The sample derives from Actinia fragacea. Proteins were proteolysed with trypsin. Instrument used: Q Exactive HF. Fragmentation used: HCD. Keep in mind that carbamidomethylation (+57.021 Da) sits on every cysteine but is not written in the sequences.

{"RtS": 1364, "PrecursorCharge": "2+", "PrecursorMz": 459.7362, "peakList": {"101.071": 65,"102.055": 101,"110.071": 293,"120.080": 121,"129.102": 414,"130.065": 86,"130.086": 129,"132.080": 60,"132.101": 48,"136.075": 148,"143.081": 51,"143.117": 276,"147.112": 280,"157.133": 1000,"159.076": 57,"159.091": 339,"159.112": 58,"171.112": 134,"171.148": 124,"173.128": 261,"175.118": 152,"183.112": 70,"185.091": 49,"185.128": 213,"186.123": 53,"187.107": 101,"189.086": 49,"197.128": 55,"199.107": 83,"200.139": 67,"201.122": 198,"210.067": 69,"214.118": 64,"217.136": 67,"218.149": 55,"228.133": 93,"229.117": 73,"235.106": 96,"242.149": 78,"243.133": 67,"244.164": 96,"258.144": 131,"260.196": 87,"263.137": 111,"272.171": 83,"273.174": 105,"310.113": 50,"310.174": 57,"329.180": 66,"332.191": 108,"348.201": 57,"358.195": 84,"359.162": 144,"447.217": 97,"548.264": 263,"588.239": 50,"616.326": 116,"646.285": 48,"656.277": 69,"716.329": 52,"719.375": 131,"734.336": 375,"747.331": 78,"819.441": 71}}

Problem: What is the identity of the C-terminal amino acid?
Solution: Lysine, written K.

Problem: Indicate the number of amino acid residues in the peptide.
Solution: 8 residues.

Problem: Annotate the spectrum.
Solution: 147.112 [y1]; 218.149 [y2]; 332.191 [y3]; 447.217 [y4]; 548.264 [y5]; 734.336 [y6]; 185.128 [b2]; 129.102 [y1-H2O]; 130.086 [y1-NH3]; 200.139 [y2-H2O]; 201.122 [y2-NH3]; 716.329 [y6-H2O]; 359.162 [y6-NH3^2]; 157.133 [a2]; 159.091 [immonium W]

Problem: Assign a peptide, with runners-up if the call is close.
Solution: AIWTDNAK
Chance of being right: 0.99